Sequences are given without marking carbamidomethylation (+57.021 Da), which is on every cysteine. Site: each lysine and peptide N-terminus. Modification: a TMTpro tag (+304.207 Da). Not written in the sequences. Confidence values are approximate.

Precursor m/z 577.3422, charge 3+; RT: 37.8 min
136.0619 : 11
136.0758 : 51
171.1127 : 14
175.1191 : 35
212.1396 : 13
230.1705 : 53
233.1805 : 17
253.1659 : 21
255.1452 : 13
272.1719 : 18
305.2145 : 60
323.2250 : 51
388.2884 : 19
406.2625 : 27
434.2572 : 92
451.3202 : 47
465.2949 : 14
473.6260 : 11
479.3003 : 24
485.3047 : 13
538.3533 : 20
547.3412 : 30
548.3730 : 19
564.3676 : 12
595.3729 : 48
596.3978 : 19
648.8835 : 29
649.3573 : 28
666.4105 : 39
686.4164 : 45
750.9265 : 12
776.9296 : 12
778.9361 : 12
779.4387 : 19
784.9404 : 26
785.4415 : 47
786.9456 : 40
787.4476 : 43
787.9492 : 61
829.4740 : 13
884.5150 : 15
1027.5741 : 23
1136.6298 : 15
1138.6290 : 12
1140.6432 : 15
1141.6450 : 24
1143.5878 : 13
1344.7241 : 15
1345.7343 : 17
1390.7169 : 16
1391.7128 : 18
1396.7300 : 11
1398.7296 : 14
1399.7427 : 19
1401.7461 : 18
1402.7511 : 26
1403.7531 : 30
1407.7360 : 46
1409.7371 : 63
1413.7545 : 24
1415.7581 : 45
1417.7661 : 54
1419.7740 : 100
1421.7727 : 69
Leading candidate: EIRPTYAGSK 0.99
PTMs: only the fixed ones
Elemental formula: C65[13C]14H130N16[15N]4O22
Monoisotopic mass: 1729.0020 Da
Error: +1.6 ppm
Intensity explained: 29%
Bond coverage: 8 of 9
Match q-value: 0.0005
Stretches of unproven order: P4-T5
Fragment matches:
136.0619 : 11 [n/a]
136.0758 : 51 [imm(Y)]
171.1127 : 14 [n/a]
175.1191 : 35 [n/a]
212.1396 : 13 [n/a]
230.1705 : 53 [n/a]
233.1805 : 17 [n/a]
253.1659 : 21 [n/a]
255.1452 : 13 [n/a]
272.1719 : 18 [n/a]
305.2145 : 60 [tag ion]
323.2250 : 51 [n/a]
388.2884 : 19 [n/a]
406.2625 : 27 [a1]
434.2572 : 92 [b1]
451.3202 : 47 [y1]
465.2949 : 14 [n/a]
473.6260 : 11 [n/a]
479.3003 : 24 [n/a]
485.3047 : 13 [n/a]
538.3533 : 20 [y2]
547.3412 : 30 [b2]
548.3730 : 19 [n/a]
564.3676 : 12 [n/a]
595.3729 : 48 [y3]
596.3978 : 19 [n/a]
648.8835 : 29 [y9(2+)]
649.3573 : 28 [n/a]
666.4105 : 39 [y4]
686.4164 : 45 [b3-NH3]
750.9265 : 12 [n/a]
776.9296 : 12 [n/a]
778.9361 : 12 [n/a]
779.4387 : 19 [n/a]
784.9404 : 26 [n/a]
785.4415 : 47 [n/a]
786.9456 : 40 [n/a]
787.4476 : 43 [n/a]
787.9492 : 61 [n/a]
829.4740 : 13 [y5]
884.5150 : 15 [b5-NH3]
1027.5741 : 23 [y7]
1136.6298 : 15 [n/a]
1138.6290 : 12 [n/a]
1140.6432 : 15 [n/a]
1141.6450 : 24 [n/a]
1143.5878 : 13 [n/a]
1344.7241 : 15 [n/a]
1345.7343 : 17 [n/a]
1390.7169 : 16 [n/a]
1391.7128 : 18 [n/a]
1396.7300 : 11 [n/a]
1398.7296 : 14 [n/a]
1399.7427 : 19 [n/a]
1401.7461 : 18 [n/a]
1402.7511 : 26 [n/a]
1403.7531 : 30 [n/a]
1407.7360 : 46 [n/a]
1409.7371 : 63 [n/a]
1413.7545 : 24 [n/a]
1415.7581 : 45 [n/a]
1417.7661 : 54 [n/a]
1419.7740 : 100 [n/a]
1421.7727 : 69 [n/a]

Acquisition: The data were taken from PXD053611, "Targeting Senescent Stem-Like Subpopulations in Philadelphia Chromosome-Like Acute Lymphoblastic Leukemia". The sample was taken from Mus musculus. Experimental condition: run type: fraction series; material: leukemia cells from xenograft; health: CRLF2-rearranged Ph-like B-cell acute lymphoblastic leukemia; treatment: ruxolitinib in vivo; extract: TiO2 phosphopeptide enrichment; mixed channels: ruxolitinib 0, 3, 7, 28, 56 days in two xenograft models; fraction: 10. Protein digestion was performed with trypsin. Acquired on Q Exactive HF with HCD.